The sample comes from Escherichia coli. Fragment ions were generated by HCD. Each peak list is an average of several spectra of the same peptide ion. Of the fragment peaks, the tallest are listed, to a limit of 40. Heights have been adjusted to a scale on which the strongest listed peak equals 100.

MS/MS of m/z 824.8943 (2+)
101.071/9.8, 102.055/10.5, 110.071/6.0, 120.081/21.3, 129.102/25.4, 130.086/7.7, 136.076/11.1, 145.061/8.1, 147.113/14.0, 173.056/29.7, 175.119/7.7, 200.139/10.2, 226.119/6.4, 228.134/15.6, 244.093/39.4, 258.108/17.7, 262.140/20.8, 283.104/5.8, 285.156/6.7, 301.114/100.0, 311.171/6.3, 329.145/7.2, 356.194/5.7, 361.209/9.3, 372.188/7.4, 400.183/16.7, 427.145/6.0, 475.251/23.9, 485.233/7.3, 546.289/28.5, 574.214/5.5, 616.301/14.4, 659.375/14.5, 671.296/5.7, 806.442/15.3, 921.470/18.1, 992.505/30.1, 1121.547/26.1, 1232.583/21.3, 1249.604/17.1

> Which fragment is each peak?
101.071 [Imm-Q] | 102.055 [Imm-E] | 120.081 [Imm-F] | 129.102 [y1-H2O] | 130.086 [y1-NH3] | 145.061 [a1] | 147.113 [y1] | 173.056 [b1] | 200.139 [VQ-CO internal] | 228.134 [VQ internal] | 244.093 [b2] | 258.108 [QE internal] | 262.140 [y2] | 283.104 [b3-H2O] | 285.156 [GVQ internal] | 301.114 [b3] | 329.145 [QEA internal] | 356.194 [AGVQ internal] | 361.209 [y3] | 372.188 [a4] | 400.183 [b4] | 475.251 [y4] | 546.289 [y5] | 616.301 [y11-H2O²⁺] | 659.375 [y6] | 806.442 [y7] | 921.470 [y8] | 992.505 [y9] | 1121.547 [y10] | 1232.583 [y11-NH3] | 1249.604 [y11]

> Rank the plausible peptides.
(+43.01)-EAGVQEADFLANVDK
Estimated confidence: 99%